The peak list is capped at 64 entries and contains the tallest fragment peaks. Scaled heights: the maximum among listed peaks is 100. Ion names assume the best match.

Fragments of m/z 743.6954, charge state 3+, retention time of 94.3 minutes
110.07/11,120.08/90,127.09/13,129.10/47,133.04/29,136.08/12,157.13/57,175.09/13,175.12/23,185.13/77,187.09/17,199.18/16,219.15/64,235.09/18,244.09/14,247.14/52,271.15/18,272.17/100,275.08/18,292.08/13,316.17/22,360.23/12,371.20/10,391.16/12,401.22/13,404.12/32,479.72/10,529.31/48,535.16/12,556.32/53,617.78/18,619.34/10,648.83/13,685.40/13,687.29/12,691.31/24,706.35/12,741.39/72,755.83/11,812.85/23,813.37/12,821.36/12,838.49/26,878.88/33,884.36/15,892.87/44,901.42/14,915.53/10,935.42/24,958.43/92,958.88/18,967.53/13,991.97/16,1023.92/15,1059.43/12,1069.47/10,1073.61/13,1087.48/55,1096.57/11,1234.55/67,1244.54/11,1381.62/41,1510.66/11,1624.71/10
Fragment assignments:
y1 +R	175.12
y6	556.32
y9 +GPK	838.49
y10 +E	967.53
y11 +E	1096.57
y13++ +AE	648.83
y14++ +D	706.35
y17++ +DDD	878.88
y18++ +L	935.42
y19++ +L	991.97
b2 +FV	247.14
b3 +L	360.23
y16-NH3	1624.71
y16-NH3++	812.85
b11-H2O	1244.54
a2	219.15
imm(F)	120.08
Peptide call: FVLLDDDDAEEEGPKPGLGGR (near certain)
Modified residues: none
Formula: C96H149N25O36
Error: +2.1 ppm
Explained intensity: 28%
Backbone bonds with an ion: 10 of 20
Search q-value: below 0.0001
Source protein: Ribosome quality control complex subunit TCF25 (Tcf25, Q8R3L2)
Location: 26-46
Taxon: Mus musculus
Precursor neutral mass: 2228.064 Da
Order taken from the database: F1-V2, A9-E10, G13-K15, P16-G20

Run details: Sample: Mus musculus. The protein sample was treated with trypsin for digestion. Precursors were fragmented using HCD; instrument: Orbitrap Exploris 480.